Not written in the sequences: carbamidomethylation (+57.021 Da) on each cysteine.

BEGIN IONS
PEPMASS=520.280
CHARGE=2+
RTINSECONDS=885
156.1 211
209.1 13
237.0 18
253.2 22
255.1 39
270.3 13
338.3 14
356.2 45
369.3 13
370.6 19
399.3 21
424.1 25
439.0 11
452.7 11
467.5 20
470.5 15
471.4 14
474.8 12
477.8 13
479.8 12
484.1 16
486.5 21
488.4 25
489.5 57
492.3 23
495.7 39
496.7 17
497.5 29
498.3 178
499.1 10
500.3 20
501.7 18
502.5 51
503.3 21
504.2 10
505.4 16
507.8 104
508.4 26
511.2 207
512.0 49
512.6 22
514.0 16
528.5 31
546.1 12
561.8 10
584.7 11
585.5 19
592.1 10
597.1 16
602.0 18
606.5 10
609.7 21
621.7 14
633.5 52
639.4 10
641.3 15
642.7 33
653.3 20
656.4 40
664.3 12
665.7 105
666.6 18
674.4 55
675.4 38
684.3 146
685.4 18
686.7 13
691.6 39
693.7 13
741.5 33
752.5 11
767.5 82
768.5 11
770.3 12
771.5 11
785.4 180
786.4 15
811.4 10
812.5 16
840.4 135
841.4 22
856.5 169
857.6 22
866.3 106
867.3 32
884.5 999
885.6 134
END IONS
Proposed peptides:
- LREEGVTVH (confident, 99%)
Modified residues: none
Chemical formula: C44H74N14O15
Theoretical neutral mass: 1038.5458 Da
Matched intensity: 52%
Bond coverage: 4 of 8
Protein match: Putative cysteine protease YraA (yraA, A0A1F2PE70)
Organism: Acetobacterium wieringae
Precursor neutral mass: 1038.545 Da
Labelled peaks: b8+ = 884.5, y1+ = 156.1, b7+ = 785.4, a8+ = 856.5, b6+ = 684.3, b8+ iso1 = 885.6, b8-H2O+ = 866.3, b7-H2O+ = 767.5, y3+ = 356.2, a6+ = 656.4, y2+ = 255.1, b8-H2O+ iso1 = 867.3, b2-NH3+ = 253.2, b3+ = 399.3, b6+ iso1 = 685.4, b7+ iso1 = 786.4, b7-H2O+ iso1 = 768.5

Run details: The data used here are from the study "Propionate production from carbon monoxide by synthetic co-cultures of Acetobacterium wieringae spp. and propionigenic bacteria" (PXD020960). The study covers Acetobacterium wieringae and Anaerotignum neopropionicum DSM 3847. The study asks how a synthetic co-culture of the carboxydotrophic acetogen Acetobacterium wieringae strain JM and the propionigenic Anaerotignum neopropionicum converts carbon monoxide into propionate. Co-cultures grown on CO with acetate were sampled for proteomics at the acetogenic phase (day 4) and at later propionigenic phases (days 11 and 15); gel lanes were cut into slices and measured separately. Conditions of this sample: strain: Acetobacterium wieringae strain JM + Anaerotignum neopropionicum DSM 3847; material: cell pellet; treatment: carbon monoxide with 20 mM acetate; medium: basal medium with 1 mM formate, 0.1 g/L yeast extract, 20 mM acetate, CO/N2/CO2 (50:30:20) headspace; time: day 15; extract: SDS lysate, in-gel trypsin digest; fraction: gel slice 3. The peptides result from digestion with trypsin. Instrument = LTQ Orbitrap; fragmentation = CID. The fragment scans are low resolution (about ±0.5 m/z).